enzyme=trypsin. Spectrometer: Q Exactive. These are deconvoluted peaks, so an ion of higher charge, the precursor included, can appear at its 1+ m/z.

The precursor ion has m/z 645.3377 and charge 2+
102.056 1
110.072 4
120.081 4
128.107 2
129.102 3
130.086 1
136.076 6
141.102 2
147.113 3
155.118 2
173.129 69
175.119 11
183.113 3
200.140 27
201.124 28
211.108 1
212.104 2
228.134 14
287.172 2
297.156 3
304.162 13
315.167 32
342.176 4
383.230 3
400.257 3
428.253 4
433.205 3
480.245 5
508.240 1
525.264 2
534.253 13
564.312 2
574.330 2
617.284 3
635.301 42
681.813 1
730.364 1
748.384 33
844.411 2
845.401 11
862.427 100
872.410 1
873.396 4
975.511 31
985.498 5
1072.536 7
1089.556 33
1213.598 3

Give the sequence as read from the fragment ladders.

With a charge of 2+, the precursor at m/z 645.3377 amounts to 1288.661 Da as a neutral molecule.

y ladder (C-terminus first), start = water + proton (19.018):
y1 175.119: +156.101 = R
y2 304.162: +129.043 = E
y3 433.205: +129.043 = E
y4 534.253: +101.048 = T
y5 635.301: +101.048 = T
y6 748.384: +113.083 = L/I
y7 862.427: +114.043 = N
y8 975.511: +113.084 = L/I
y9 1089.556: +114.045 = N
Step from the final y ion to the whole peptide (MH+): 200.11 = tentatively L/I + S, or T + V, order unknown

Here is the b series, read from the N-terminus and starting from a proton (1.007):
b2 201.124: +200.117 = tentatively L/I + S, or T + V, order unknown
b3 315.167: +114.043 = N
b4 428.253: +113.086 = L/I

These singly charged ions give only part of the sequence: [200.117 Da]NLNLTTEER. L stands for leucine or isoleucine, which have the same mass.

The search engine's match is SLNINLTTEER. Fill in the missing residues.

- SL: calculated 200.116, observed 200.117
Calculated mass 1288.662 Da; observed 1288.661 Da.

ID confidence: 0.99
Fragment assignments:
imm. E: 102.056
a2: 173.129
y1: 175.119
b2-H2O: 183.113
LN-CO internal: 200.140
b2: 201.124
LN internal: 228.134
a3: 287.172
b3-H2O: 297.156
y2: 304.162
b3: 315.167
NIN internal: 342.176
a4: 400.257
b4: 428.253
y3: 433.205
b5-NH3: 525.264
y4: 534.253
y5-H2O: 617.284
y5: 635.301
y6: 748.384
y7-H2O: 844.411
y7-NH3: 845.401
y7: 862.427
y8: 975.511
y9-NH3: 1072.536
y9: 1089.556